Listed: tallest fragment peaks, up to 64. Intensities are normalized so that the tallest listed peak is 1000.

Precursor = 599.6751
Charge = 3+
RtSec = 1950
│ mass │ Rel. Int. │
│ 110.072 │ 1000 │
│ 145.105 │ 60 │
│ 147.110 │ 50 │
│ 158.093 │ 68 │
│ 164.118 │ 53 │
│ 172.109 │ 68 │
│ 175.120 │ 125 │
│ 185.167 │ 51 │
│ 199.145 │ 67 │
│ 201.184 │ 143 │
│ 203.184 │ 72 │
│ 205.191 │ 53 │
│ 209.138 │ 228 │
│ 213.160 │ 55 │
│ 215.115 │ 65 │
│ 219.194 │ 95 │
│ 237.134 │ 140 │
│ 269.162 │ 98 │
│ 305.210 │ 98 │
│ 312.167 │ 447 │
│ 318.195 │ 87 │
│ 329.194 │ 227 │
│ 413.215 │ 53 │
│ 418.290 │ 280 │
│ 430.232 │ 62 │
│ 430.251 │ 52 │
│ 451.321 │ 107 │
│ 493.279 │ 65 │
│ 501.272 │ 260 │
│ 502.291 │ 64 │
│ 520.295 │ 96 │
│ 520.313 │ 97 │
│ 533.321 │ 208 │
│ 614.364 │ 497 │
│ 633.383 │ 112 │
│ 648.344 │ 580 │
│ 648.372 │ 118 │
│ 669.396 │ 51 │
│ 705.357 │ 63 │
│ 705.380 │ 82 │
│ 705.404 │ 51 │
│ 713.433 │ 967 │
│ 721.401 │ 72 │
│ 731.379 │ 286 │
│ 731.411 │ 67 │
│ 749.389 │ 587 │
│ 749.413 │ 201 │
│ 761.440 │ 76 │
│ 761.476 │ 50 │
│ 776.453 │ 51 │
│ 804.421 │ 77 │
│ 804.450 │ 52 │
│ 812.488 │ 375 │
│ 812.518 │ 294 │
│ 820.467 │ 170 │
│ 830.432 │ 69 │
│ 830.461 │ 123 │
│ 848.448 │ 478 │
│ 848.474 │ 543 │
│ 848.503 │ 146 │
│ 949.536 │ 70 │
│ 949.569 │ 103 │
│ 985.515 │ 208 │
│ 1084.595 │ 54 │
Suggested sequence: [iTRAQ8plex]-LDDTVHVVIATPGR
ID confidence: 0.99
Other candidates: -
Monoisotopic mass: 1796.0099 Da; Precursor error: -3.6 ppm; Explained intensity: 69%; Cleavages seen: 11 of 13; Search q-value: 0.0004; From protein: RNA helicase (DDX6, A0ABI7XQP8); Observed mass: 1796.003 Da; Order not fixed by the main ion series: A10-T11, P12-G13
Identified fragments: 110.072 = imm. H; 158.093 = y1-NH3; 175.120 = y1; 199.145 = internal VV; 209.138 = internal VH-CO; 213.160 = internal VI; 215.115 = y2-NH3; 237.134 = internal VH; 305.210 = whole tag; 312.167 = y3-NH3; 329.194 = y3; 413.215 = y4-NH3; 418.290 = b1; 501.272 = y5; 533.321 = b2; 614.364 = y6; 648.344 = b3; 713.433 = y7; 721.401 = a4; 731.379 = b4-H2O; 749.389 = b4; 812.488 = y8; 820.467 = a5; 830.461 = b5-H2O; 848.474 = b5; 949.569 = y9; 985.515 = b6; 1084.595 = b7

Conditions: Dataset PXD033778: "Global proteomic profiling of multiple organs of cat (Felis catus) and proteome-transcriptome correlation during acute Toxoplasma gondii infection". Sample source (organism): Felis catus. Experimental condition: time: 7 days post-infection. Digestion protease: trypsin. Acquisition instrument: TripleTOF 5600.